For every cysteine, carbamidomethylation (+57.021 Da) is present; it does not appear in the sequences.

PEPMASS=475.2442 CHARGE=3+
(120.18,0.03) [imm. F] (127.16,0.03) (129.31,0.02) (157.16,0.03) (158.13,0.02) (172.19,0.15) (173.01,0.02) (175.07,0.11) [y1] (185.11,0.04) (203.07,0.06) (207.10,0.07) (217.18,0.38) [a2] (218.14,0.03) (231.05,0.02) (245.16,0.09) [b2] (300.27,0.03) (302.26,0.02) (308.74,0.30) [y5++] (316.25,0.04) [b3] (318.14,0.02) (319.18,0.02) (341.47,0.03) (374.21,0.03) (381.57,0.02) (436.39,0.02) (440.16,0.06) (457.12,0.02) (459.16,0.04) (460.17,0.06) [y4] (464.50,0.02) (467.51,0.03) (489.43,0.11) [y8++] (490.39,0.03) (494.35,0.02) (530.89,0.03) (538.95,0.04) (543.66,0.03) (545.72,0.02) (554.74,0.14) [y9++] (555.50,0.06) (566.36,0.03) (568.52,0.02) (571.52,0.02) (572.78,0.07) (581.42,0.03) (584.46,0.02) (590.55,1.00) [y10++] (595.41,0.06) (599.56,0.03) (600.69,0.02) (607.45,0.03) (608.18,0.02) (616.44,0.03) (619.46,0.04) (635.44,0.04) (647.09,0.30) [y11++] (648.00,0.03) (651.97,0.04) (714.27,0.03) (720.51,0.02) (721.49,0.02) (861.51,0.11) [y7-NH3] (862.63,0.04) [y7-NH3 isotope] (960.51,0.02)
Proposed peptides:
  MLAMVFDRPSTR (confidence 0.99)
Formula: C61H102N18O17S2
Monoisotopic mass: 1422.7112 Da
Cleavages seen: 7 of 11
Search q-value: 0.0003
Neutral mass: 1422.711 Da

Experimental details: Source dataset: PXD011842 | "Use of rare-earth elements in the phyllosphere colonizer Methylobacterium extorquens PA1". The sample under study is from Methylorubrum extorquens PA1. Experimental condition: strain: PA1; material: bacterial cells. Protein cleavage by trypsin. Fragmentation was carried out by HCD, with Orbitrap Fusion as the instrument. Fragment tolerance: 0.5 m/z.